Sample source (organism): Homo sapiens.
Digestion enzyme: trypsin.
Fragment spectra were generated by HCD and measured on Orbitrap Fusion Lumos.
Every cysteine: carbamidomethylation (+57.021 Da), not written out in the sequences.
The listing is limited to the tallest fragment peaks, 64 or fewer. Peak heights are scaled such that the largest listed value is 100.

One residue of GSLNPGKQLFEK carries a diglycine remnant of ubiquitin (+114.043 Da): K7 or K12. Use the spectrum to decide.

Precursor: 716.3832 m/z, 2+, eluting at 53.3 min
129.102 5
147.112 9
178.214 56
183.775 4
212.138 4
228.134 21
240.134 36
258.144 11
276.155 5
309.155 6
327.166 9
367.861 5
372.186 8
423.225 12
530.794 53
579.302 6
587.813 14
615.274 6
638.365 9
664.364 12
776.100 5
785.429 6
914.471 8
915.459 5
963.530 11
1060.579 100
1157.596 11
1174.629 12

Assigned site K7: GSLNPGK[GG]QLFEK. Putting the modification on K7 matches y1 at 147.112, y3 at 423.225 and y5 at 664.364; putting it on K12 does not.

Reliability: 99%
Annotated peaks: 129.10 = y1-H2O, 147.11 = y1, 228.13 = internal LN, 240.13 = b3-H2O, 258.14 = b3, 276.16 = y2, 372.19 = b4, 423.23 = y3, 530.79 = y8++, 579.30 = y9-NH3++, 587.81 = y9++, 638.37 = internal PGK[GG]QL, 664.36 = y5, 785.43 = internal PGK[GG]QLF, 963.53 = y7, 1060.58 = y8, 1157.60 = y9-NH3, 1174.63 = y9